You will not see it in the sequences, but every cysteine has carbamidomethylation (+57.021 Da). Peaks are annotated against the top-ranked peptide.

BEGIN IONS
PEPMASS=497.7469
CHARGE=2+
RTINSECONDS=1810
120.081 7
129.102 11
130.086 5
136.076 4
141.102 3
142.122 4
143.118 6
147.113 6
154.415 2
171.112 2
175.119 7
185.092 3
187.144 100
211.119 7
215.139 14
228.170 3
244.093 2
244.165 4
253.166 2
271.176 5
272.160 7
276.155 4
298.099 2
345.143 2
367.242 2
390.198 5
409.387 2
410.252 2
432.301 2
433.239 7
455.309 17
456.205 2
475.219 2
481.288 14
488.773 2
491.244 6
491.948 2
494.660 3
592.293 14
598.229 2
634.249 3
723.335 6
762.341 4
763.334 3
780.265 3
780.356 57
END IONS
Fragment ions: 147.113 = y1 +K; 276.155 = y2 +E; 390.198 = y3 +N; 491.244 = y4 +T; 592.293 = y5 +T; 723.335 = y6 +M; 780.356 = y7 +G; 215.139 = b2 +TL; 272.160 = b3 +G; 129.102 = y1-H2O; 130.086 = y1-NH3; 762.341 = y7-H2O; 763.334 = y7-NH3; 187.144 = a2; 244.165 = a3; 143.118 = int LG-CO; 171.112 = int LG; 244.093 = int NE; 345.143 = int TNE
Candidates:
1. TLGMTTNEK (near certain, 99%)
Monoisotopic mass: 993.4801 Da; Precursor mass error: -0.9 ppm; Matched intensity: 69%; Bond coverage: 7 of 8; Precursor neutral mass: 993.479 Da; Order not shown by the fragments: T1-L2

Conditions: For digestion, trypsin was used. Spectra were acquired by HCD fragmentation; the instrument was Orbitrap Exploris 480.